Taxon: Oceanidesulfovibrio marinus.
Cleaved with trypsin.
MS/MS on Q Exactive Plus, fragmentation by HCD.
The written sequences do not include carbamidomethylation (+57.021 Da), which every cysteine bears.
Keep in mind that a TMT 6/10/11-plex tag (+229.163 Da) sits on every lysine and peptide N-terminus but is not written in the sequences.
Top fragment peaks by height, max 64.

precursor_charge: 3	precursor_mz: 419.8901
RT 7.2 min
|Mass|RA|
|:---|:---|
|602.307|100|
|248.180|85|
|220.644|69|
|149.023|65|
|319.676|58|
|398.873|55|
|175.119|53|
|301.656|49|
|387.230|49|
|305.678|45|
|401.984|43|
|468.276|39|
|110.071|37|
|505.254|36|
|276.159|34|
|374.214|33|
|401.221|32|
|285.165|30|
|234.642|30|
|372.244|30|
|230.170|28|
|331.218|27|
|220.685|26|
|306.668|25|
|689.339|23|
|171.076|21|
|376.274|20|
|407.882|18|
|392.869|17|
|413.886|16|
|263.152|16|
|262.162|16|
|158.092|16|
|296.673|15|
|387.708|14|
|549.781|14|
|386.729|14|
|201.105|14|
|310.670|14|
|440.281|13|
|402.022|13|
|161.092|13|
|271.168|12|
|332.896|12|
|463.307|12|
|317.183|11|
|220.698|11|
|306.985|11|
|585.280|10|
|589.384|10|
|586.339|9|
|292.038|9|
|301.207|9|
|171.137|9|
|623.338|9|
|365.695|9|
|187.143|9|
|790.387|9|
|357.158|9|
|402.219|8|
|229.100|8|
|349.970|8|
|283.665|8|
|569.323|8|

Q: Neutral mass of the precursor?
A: Using (m/z − 1.00728) × 3, the mass is 1256.648 Da.

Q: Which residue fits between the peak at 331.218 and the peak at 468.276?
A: The observed gap, 137.058, agrees with the residue mass of histidine (H), 137.059.

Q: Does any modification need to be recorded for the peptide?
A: No.

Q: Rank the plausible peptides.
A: THTSPMQAR, very strong

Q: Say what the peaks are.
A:
m/z 110.07: Imm-H
m/z 158.09: y1-NH3
m/z 175.12: y1
m/z 230.17: whole tag
m/z 234.64: b2++
m/z 276.16: b3-H2O++
m/z 285.17: b3++
m/z 301.66: y5++
m/z 319.68: b4-H2O++
m/z 331.22: b1
m/z 357.16: int(PMQ)
m/z 374.21: y3
m/z 413.89: p-H2O+++
m/z 440.28: a2
m/z 468.28: b2
m/z 505.25: y4
m/z 569.32: b3
m/z 585.28: y5-NH3
m/z 602.31: y5
m/z 689.34: y6
m/z 790.39: y7

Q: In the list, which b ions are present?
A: b1, b2 and b3.

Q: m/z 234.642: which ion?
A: Ion: b2++. m/z: 234.642. Corresponds to the first 2 residues (TH), charge 2+.

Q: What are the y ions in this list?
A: y1, y3, y4, y5, y6 and y7.

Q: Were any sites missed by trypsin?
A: No site was missed.